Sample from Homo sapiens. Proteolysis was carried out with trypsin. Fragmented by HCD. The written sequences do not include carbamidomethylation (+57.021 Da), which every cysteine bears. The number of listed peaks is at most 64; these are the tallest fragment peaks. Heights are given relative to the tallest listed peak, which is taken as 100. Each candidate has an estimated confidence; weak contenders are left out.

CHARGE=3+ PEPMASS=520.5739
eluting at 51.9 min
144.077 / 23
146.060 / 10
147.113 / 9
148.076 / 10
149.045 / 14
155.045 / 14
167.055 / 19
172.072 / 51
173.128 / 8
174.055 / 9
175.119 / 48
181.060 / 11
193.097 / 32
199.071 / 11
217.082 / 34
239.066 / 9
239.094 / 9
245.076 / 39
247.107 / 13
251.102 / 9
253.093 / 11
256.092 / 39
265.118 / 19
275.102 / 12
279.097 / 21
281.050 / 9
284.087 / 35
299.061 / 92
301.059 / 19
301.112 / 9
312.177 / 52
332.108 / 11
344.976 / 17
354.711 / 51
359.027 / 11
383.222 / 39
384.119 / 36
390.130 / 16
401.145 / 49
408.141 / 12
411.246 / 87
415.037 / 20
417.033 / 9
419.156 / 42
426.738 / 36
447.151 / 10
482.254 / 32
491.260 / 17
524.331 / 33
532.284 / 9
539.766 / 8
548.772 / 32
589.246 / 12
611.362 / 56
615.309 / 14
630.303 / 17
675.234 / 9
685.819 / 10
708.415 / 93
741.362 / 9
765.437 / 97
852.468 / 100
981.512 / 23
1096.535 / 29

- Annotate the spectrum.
  175.119 y1 +R
312.177 y2 +H
411.246 y3 +V
524.331 y4 +I
611.362 y5 +S
708.415 y6 +P
354.711 y6++
765.437 y7 +G
383.222 y7++
852.468 y8 +S
426.738 y8++
981.512 y9 +E
491.260 y9++
1096.535 y10 +D
548.772 y10++
630.303 y11++ +Y
172.072 b1 +(+43.01)-Q
301.112 b2 +E
482.254 y9-H2O++
539.766 y10-H2O++
685.819 y12-H2O++
284.087 b2-NH3
447.151 b3-NH3
144.077 a1
199.071 int. ES-H2O
217.082 int. ES
245.076 int. DE
251.102 int. YD-CO
279.097 int. YD
332.108 int. DES
390.130 int. EYD-H2O
408.141 int. EYD

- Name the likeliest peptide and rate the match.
  (+43.01)-QEYDESGPSIVHR
Match probability: 99%

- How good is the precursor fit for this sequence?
  Referenced to the computed m/z of 520.5743, the error is -0.9 ppm.

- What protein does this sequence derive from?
  Actin, cytoplasmic 2 (ACTG1, P63261), residues 360 to 372; the same sequence is also encoded elsewhere (other genes: 6).

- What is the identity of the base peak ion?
  m/z 852.468 is due to y8, that is, the last 8 residues (SGPSIVHR), charge 1+.

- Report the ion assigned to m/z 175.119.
  Peak at m/z 175.119, assigned y1: the last residue (R), charge 1+.